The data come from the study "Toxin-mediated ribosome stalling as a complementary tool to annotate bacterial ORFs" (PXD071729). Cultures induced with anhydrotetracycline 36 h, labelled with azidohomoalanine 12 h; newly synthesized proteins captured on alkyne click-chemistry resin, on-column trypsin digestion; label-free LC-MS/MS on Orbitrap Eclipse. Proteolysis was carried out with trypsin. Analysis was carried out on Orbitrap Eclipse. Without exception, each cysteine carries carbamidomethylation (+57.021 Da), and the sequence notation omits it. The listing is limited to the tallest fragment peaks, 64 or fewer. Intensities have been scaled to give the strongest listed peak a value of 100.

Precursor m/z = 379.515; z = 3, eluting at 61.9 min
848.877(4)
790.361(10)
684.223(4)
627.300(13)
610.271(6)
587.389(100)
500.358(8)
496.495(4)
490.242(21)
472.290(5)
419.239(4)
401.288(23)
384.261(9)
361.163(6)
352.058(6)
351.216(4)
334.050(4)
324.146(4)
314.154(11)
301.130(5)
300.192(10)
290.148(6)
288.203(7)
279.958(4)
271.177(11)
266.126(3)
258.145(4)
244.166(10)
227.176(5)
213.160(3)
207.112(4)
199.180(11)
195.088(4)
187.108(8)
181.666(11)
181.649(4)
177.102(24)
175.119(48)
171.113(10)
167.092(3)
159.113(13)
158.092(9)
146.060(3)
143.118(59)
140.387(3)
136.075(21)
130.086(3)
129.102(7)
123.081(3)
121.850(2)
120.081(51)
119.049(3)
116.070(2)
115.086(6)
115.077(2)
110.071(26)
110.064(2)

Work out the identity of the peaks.
m/z 110.071: imm. H
m/z 120.081: imm. F
m/z 136.075: imm. Y
m/z 158.092: y1-NH3+
m/z 175.119: y1+
m/z 177.102: a2+
m/z 290.148: internal FAA
m/z 314.154: y4++
m/z 324.146: b6++
m/z 490.242: y3+
m/z 610.271: y4-NH3+
m/z 627.300: y4+
m/z 790.361: y5+

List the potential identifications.
GFAAYHWER (highly likely)

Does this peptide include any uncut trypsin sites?
Missed sites: 0.

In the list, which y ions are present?
y1, y3, y4 and y5.

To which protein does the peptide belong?
Neutral ceramidase (Rv0669c, O06769), residues 221 to 229.